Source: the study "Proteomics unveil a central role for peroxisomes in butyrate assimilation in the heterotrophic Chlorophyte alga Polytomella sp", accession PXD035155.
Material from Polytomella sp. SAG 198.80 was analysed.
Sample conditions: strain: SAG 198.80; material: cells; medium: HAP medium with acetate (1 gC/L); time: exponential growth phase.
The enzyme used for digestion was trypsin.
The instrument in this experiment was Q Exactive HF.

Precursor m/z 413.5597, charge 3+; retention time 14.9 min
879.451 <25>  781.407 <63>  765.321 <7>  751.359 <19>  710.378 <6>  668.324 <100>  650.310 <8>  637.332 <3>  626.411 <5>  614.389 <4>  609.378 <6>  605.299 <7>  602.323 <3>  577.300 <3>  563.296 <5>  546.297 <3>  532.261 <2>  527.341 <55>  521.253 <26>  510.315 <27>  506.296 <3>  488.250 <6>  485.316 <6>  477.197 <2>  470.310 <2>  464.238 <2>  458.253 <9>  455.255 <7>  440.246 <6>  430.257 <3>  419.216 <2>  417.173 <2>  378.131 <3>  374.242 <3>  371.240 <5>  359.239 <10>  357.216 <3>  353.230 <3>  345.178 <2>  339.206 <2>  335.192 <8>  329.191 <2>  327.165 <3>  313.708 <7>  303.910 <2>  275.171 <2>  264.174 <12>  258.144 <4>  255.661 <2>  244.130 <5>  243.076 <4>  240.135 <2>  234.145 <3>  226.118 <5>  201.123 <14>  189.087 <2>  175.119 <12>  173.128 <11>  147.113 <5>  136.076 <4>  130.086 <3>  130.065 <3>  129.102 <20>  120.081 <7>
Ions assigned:
imm F: 120.081
y1-H2O: 129.102
y1-NH3: 130.086
y1: 147.113
int. TS: 189.087
y2: 234.145
int. DK: 244.130
int. TDK-H2O: 327.165
y3: 335.192
int. TDK: 345.178
int. DKI: 357.216
b4-H2O: 440.246
y8²⁺: 455.255
y4: 464.238
y5: 521.253
y10²⁺: 563.296
y6-H2O: 650.310
y6: 668.324
y7: 781.407
Candidates, best first:
1. ITDKIFGETSK	secure
Modified residues: none; Calculated mass: 1237.6554 Da; Matched intensity: 46%; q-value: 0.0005; Order not fixed by the main ion series: T2-D3